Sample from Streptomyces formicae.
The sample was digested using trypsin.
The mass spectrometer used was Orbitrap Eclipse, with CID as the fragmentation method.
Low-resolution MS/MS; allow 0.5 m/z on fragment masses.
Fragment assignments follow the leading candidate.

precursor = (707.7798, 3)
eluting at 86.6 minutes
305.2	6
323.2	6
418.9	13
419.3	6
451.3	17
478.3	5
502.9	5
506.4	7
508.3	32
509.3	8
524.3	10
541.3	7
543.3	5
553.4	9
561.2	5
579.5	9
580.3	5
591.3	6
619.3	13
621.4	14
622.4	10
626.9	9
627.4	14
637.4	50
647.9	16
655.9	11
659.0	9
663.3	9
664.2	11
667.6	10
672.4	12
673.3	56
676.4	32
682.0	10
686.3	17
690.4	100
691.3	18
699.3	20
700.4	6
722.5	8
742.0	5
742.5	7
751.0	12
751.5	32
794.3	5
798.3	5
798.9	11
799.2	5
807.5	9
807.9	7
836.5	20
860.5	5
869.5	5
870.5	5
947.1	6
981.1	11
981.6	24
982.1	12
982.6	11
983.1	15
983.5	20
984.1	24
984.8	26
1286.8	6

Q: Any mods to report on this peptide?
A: Yes, modified as follows: a TMTpro tag on the N-terminus, a TMTpro tag on K1 and a TMTpro tag on K11.

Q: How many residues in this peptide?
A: 11 residues.

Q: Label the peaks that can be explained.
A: y1 +K[+304.2071] 451.3; y2 +G 508.3; y3 +L 621.4; y4 +T 722.5; y5 +F 869.5; b2 +[+304.2071]-K[+304.2071]V 836.5; b2(2+) 418.9; b4(2+) +PA 502.9; b5(2+) +T 553.4; b6(2+) +F 626.9; b8(2+) +FT 751.0; b9(2+) +L 807.5; b8-18(2+) 742.0; y2 isotope 509.3

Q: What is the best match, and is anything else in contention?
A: [+304.2071]-K[+304.2071]VPATFFTLGK[+304.2071] (0.99)

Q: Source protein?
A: Deacetylase (Secreted protein) (KY5_6402c, A0A291QHY7), residues 104 to 114.

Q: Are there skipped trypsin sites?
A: Missed after K1; count 1.

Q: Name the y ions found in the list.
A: y1, y2, y3, y4 and y5.